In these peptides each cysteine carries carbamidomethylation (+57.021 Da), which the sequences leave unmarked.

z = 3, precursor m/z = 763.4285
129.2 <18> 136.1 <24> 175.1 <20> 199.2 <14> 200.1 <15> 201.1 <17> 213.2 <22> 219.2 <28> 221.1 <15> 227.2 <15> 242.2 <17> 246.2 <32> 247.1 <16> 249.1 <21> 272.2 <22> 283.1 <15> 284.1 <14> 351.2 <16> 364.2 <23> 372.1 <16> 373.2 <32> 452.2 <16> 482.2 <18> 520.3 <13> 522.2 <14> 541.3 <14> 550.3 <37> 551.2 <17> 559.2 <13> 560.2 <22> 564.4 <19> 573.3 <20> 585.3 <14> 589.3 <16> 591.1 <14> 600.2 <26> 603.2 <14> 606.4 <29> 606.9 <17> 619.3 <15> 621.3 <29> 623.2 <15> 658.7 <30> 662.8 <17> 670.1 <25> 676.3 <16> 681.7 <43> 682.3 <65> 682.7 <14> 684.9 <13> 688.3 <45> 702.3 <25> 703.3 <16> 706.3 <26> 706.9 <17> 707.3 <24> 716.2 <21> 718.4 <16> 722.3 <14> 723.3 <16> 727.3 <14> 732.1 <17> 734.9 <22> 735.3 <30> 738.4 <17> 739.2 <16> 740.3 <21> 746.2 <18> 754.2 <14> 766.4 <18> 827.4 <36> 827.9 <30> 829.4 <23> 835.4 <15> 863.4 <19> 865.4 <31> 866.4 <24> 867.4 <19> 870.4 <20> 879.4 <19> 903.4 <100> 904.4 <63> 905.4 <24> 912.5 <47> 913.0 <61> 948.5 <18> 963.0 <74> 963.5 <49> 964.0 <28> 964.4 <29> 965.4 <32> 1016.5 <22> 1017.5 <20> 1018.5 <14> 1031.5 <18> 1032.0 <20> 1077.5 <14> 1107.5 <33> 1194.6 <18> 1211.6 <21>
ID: LIHTGISIELPSGTEAQIRPR, confident, 99%
Modifications: none
Mass error: -0.5 ppm
Bond coverage: 12 of 20
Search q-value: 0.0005
From protein: Deoxyuridine 5'-triphosphate nucleotidohydrolase (dut, Q113K0)
Species: Trichodesmium erythraeum
Measured neutral mass: 2287.264 Da
Fragment ions: 175.1 -> y1; 272.2 -> y2; 541.3 -> y4; 740.3 -> y6; 1211.6 -> y11; 606.4 -> y11^2+; 662.8 -> y12^2+; 727.3 -> y13^2+; 827.4 -> y15^2+; 913.0 -> y17^2+; 963.0 -> y18^2+; 1031.5 -> y19^2+; 688.3 -> y19^3+; 227.2 -> b2; 364.2 -> b3; 522.2 -> b5; 835.4 -> b8; 1077.5 -> b10; 865.4 -> b17-H2O^2+; 199.2 -> a2; 722.3 -> b7 or y6-H2O

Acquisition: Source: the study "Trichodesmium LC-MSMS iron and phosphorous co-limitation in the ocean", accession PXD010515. Sampled organism(s): Trichodesmium erythraeum IMS101. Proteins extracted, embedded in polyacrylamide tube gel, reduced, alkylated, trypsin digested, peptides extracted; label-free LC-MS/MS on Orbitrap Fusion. Sample conditions: strain: IMS101. Protease for the digest: trypsin. MS used: Orbitrap Fusion. Fragments were measured at unit resolution, so match them within 0.5 m/z.